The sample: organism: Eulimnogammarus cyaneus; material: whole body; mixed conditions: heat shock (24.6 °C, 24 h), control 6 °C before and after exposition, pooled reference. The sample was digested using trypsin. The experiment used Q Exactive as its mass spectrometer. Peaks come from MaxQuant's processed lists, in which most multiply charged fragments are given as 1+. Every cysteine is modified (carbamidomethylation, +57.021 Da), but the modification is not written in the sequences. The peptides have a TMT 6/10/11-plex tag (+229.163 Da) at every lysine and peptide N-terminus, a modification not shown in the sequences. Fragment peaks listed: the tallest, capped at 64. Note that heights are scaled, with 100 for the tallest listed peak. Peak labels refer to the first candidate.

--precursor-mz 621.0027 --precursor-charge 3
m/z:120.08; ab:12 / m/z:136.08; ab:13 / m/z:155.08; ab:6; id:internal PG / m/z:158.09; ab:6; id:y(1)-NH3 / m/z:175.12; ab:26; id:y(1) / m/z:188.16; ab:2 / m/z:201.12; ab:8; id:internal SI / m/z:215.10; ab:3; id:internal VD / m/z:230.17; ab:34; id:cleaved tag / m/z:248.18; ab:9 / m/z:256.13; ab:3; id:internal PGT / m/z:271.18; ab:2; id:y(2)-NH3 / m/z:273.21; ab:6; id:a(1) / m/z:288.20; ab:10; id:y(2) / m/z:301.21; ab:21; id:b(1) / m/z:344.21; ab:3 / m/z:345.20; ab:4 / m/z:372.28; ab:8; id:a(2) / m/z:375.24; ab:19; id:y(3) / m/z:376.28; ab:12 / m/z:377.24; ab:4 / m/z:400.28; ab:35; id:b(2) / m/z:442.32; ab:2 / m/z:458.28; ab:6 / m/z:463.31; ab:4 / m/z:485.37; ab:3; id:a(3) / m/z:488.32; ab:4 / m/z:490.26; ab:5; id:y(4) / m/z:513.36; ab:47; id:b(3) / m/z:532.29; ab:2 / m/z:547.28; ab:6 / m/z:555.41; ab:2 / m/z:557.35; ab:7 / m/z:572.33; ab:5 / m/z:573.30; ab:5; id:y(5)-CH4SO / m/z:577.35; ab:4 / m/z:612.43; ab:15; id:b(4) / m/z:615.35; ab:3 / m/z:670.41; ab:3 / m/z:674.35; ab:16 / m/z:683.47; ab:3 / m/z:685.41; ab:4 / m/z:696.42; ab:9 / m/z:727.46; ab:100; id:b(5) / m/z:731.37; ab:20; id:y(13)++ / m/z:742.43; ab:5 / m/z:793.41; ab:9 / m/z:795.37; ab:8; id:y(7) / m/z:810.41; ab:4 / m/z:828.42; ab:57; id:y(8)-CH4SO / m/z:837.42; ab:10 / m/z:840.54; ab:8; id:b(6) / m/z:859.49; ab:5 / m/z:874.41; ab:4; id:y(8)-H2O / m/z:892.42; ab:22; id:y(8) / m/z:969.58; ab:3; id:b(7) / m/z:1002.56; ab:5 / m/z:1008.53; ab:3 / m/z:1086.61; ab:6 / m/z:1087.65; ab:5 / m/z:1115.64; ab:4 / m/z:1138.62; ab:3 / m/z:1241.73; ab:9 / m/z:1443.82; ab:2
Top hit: AVLVDLEPGTM(+15.99)DSIR, 98%
Matched intensity: 70%; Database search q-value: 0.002; Precursor neutral mass: 1859.986 Da